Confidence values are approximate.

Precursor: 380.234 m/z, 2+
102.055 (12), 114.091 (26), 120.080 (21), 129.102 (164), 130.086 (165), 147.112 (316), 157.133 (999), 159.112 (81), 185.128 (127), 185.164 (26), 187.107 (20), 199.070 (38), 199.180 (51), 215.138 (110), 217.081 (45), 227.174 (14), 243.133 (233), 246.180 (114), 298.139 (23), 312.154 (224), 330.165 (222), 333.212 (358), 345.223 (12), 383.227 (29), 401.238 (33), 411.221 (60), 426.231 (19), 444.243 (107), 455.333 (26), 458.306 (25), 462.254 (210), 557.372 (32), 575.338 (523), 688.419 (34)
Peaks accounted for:
* 147.112 = y1
* 246.180 = y2
* 333.212 = y3
* 462.254 = y4
* 575.338 = y5
* 688.419 = y6
* 185.128 = b2
* 129.102 = y1-H2O
* 130.086 = y1-NH3
* 444.243 = y4-H2O
* 157.133 = a2
* 159.112 = internal-SV-CO
* 187.107 = internal-SV
* 199.070 = internal-ES-H2O
* 199.180 = internal-II-CO
* 215.138 = internal-IE-CO
* 217.081 = internal-ES
* 227.174 = internal-II
* 243.133 = internal-IE
* 312.154 = internal-IES-H2O
* 330.165 = internal-IES
* 102.055 = Imm-E
First choice: AIIESVK
Match probability: 95%
Chemical formula: C34H62N8O11; Calculated mass: 758.4538 Da; Share of listed intensity explained: 93%; Bonds covered: 6 of 6; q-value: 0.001; Measured neutral mass: 758.453 Da

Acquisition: The sample: material: cell pellet. Proteolysis was carried out with trypsin. The mass spectrometer was Q Exactive.